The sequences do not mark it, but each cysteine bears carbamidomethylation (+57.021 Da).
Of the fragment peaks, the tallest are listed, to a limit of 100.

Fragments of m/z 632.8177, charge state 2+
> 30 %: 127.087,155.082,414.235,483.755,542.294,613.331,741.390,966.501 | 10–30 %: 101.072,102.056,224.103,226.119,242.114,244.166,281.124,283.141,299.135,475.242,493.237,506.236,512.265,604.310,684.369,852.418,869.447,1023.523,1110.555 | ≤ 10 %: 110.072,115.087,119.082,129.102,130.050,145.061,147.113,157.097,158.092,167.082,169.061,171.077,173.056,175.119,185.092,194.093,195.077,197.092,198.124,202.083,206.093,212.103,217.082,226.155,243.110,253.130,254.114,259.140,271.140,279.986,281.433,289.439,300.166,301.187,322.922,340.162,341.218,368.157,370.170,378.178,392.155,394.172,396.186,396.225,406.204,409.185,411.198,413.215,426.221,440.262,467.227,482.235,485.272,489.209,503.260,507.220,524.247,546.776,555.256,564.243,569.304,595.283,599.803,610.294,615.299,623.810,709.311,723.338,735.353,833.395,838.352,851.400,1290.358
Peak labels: 147.113 (y1 +K) | 244.166 (y2 +P) | 301.187 (y3 +G) | 414.235 (y4 +P(+15.99)) | 485.272 (y5 +A) | 542.294 (y6 +G) | 613.331 (y7 +A) | 684.369 (y8 +A) | 741.390 (y9 +G) | 869.447 (y10 +Q) | 966.501 (y11 +P) | 483.755 (y11^2) | 1023.523 (y12 +G) | 512.265 (y12^2) | 1110.555 (y13 +S) | 604.310 (y14^2 +P) | 155.082 (b2 +GP) | 242.114 (b3 +S) | 299.135 (b4 +G) | 396.186 (b5 +P) | 524.247 (b6 +Q) | 723.338 (b9 +GAA) | 851.400 (b11 +GA) | 129.102 (y1-18) | 226.155 (y2-18) | 396.225 (y4-18) | 852.418 (y10-17) | 475.242 (y11-17^2) | 546.776 (y13-18^2) | 224.103 (b3-18) | 281.124 (b4-18) | 378.178 (b5-18) | 506.236 (b6-18) | 507.220 (b6-17) | 564.243 (b7-17) | 833.395 (b11-18) | 127.087 (a2) | 271.140 (a4) | 623.810 (precursor-18^2) | 145.061 (SG internal) | 157.097 (PS-28 internal) | 167.082 (PS-18 internal) | 171.077 (P(+15.99)G internal) | 185.092 (PS internal) | 198.124 (PQ-28 internal) | 226.119 (PQ internal) | 283.141 (GPQ internal) | 340.162 (GPQG internal) | 370.170 (SGPQ internal) | 467.227 (PSGPQ internal) | 482.235 (PQGAAG internal) | 101.072 (Q immonium)
Proposed peptide: GPSGPQGAAGAP(+15.99)GPK (0.90)
PTMs: oxidation on P12
Theoretical neutral mass: 1263.6208 Da
Matched intensity: 81%
Cleavages seen: 14 of 14
From protein: Collagen, type I, alpha 1a (col1a1a, A0A671YMN4)
Residues: 398-412
Organism: Sparus aurata
Measured neutral mass: 1263.621 Da

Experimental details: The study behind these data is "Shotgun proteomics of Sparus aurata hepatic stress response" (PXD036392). Material from Sparus aurata was analysed. Sample details: material: liver; trial: overcrowding; time: 54 days. Digest: trypsin. Instrument | Q Exactive.